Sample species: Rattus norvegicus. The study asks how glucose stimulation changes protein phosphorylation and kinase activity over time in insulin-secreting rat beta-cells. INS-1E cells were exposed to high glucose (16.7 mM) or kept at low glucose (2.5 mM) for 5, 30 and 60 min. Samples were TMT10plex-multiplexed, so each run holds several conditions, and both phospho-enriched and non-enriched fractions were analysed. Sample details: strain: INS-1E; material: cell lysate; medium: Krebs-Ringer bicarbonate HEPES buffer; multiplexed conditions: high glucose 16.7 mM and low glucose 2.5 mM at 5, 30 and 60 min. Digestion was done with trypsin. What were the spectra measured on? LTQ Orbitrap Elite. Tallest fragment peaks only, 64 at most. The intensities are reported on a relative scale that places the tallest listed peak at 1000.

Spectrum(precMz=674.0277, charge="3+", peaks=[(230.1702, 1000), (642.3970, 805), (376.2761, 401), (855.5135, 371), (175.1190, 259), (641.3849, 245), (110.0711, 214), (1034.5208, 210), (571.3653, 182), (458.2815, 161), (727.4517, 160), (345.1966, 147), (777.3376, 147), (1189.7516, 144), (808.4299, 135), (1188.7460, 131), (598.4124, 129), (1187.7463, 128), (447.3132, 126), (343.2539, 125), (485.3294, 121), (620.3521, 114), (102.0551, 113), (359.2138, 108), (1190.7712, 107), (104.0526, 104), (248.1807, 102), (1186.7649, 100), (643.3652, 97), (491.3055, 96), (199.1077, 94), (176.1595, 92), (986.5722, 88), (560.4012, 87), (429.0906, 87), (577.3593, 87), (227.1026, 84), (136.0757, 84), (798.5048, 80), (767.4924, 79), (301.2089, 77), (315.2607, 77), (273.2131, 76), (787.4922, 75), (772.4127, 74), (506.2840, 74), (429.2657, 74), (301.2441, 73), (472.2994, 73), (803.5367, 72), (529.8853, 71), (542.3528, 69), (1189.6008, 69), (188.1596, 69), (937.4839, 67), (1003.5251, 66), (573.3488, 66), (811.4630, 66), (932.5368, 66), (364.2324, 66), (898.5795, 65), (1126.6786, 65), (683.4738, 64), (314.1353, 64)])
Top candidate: [TMT6plex]-AALLEAGMPESTEDK[TMT6plex]
How sure: 0.99
PTMs: a TMT 6/10/11-plex tag on the N-terminus and a TMT 6/10/11-plex tag on K15
Chemical formula: C81[13C]8H148N18[15N]2O30S
Calculated monoisotopic mass: 2019.0600 Da
Precursor mass error: +0.6 ppm
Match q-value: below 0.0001
Species: Rattus norvegicus
Precursor neutral mass: 2019.061 Da
What each peak is: imm(E) (102.0551), imm(M) (104.0526), cleaved tag (230.1702), a_1 (273.2131), b_1 (301.2089), int PES (314.1353), y_1 (376.2761), b_3 (485.3294), y_2 (491.3055), b_4 (598.4124), y_3 (620.3521), b_5 (727.4517), b_6 (798.5048), y_5 (808.4299), b_7 (855.5135), y_6 (937.4839), b_8 (986.5722), y_7 (1034.5208)